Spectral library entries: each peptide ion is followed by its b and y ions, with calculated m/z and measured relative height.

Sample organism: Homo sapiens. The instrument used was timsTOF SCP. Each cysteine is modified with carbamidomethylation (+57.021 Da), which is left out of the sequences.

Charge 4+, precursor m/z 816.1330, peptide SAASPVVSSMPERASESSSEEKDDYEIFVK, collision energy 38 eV
197.128 65 y3++
230.114 59 b3
246.181 55 y2
317.146 47 b4
393.250 61 y3
414.198 64 b5
506.334 34 y4
513.267 31 b6
612.335 54 b7
699.367 37 b8
729.356 8 b15++
751.357 35 y12++
786.399 37 b9
793.878 71 b16++
794.872 40 y13++
798.440 76 y6
837.394 8 b17++
917.440 64 b10
1028.494 100 y8
1059.995 51 y18++
1143.535 24 b12
1173.043 77 y20++

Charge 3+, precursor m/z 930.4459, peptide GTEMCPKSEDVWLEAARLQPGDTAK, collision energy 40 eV
288.119 80 b3
319.198 100 y3
419.159 35 b4
564.312 62 y11++
579.190 76 b5
588.299 73 y6
676.243 74 b6
827.949 77 y15++
831.861 83 b14++
949.984 38 y17++
1020.412 14 b9
1101.520 48 b19++

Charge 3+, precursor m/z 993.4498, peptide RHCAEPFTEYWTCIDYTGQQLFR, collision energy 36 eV
322.187 56 y2
435.271 69 y3
500.227 59 b8++
525.235 66 b4
563.330 58 y4
564.748 100 b9++
646.280 49 b10++
739.320 57 b11++
748.410 38 y6
751.359 45 y12++
789.843 40 b12++
849.458 11 y7
926.401 26 b14++
983.914 36 b15++

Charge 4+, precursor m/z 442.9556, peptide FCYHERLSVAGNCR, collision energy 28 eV
308.106 37 b2
335.150 72 y2
447.190 78 b6++
449.193 53 y3
503.732 39 b7++
506.214 100 y4
547.248 79 b8++
577.251 69 y5
581.293 31 y10++
608.229 26 b4
649.823 40 y11++
676.320 69 y6
737.271 33 b5
763.352 26 y7

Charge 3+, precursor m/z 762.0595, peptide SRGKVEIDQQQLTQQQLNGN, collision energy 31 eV
304.125 55 y3
385.730 80 b7++
417.209 65 y4
429.257 22 b4
443.243 86 b8++
507.272 41 b9++
528.325 33 b5
545.268 56 y5
571.302 54 b10++
635.331 34 b11++
657.368 26 b6
673.326 94 y6
691.873 100 b12++
742.397 47 b13++
770.452 46 b7
801.385 36 y7
806.426 22 b14++
870.455 48 b15++
885.479 8 b8
902.433 35 y8
934.485 39 b16++
991.027 39 b17++
1015.517 35 y9
1021.019 59 y18++
1048.048 26 b18++
1141.596 24 b10

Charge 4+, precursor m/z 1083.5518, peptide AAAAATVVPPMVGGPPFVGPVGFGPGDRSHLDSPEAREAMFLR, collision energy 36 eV
356.193 70 b5
457.241 42 b6
556.309 26 b7
655.377 100 b8

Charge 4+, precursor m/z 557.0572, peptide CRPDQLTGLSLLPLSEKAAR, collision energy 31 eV
317.139 28 b2
317.193 32 y3
329.142 47 b5++
331.185 25 y6++
385.684 20 b6++
387.727 30 y7++
436.208 18 b7++
436.253 62 y8++
445.288 35 y4
464.719 28 b8++
492.795 23 y9++
529.219 89 b4
549.338 34 y10++
574.331 42 y5
592.854 30 y11++
657.277 100 b5
661.363 28 y6
728.430 37 y14++
770.361 30 b6
774.447 32 y7
782.929 21 b14++
871.409 37 b7
871.500 35 y8
928.431 34 b8
984.584 38 y9
1041.515 15 b9
1097.668 11 y10